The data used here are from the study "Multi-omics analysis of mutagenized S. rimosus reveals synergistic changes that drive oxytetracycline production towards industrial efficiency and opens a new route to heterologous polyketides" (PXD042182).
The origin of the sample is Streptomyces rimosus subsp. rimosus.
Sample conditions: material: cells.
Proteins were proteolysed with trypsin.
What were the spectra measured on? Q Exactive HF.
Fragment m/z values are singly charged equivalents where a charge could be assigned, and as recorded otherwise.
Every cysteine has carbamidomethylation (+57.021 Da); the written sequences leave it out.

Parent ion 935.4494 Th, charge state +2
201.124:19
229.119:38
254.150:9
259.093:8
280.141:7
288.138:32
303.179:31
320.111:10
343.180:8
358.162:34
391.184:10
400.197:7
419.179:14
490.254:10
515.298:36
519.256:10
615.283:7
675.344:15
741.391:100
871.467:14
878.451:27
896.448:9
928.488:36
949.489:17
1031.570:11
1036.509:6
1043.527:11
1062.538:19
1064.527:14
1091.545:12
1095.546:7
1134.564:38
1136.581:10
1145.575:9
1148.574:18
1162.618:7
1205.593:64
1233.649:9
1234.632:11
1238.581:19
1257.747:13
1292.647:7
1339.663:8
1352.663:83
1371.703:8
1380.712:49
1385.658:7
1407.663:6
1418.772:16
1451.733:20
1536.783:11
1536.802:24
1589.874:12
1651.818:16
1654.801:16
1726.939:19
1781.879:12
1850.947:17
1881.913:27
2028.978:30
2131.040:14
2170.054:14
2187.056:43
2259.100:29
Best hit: VMGMVFGGYGPVGVTDQR (secure, 99%)
PTMs: none
Formula: C82H128N22O24S2
Calculated mass: 1868.8913 Da
Mass error: -3.8 ppm
Share of listed intensity explained: 30%
Bonds covered: 11 of 17
Source protein: Phenolphthiocerol synthesis polyketide synthase type I Pks15/1 (SRIMR7_01770, A0ABY3YSI8)
Protein positions: 1454-1471
Order not shown by the fragments: V1-G3, P11-V12, G13-V14, T15-D16, Q17-R18
Annotation:
| m/z | ion |
|---|---|
| 254.150 | int GPV |
| 288.138 | b3 |
| 303.179 | y2 |
| 320.111 | int MGM |
| 391.184 | a4 |
| 400.197 | y3-H2O |
| 419.179 | b4 |
| 519.256 | y4 |
| 675.344 | y6 |
| 871.467 | y8 |
| 928.488 | y9 |
| 1091.545 | y10 |
| 1148.574 | y11 |
| 1205.593 | y12 |
| 1352.663 | y13 |
| 1451.733 | y14 |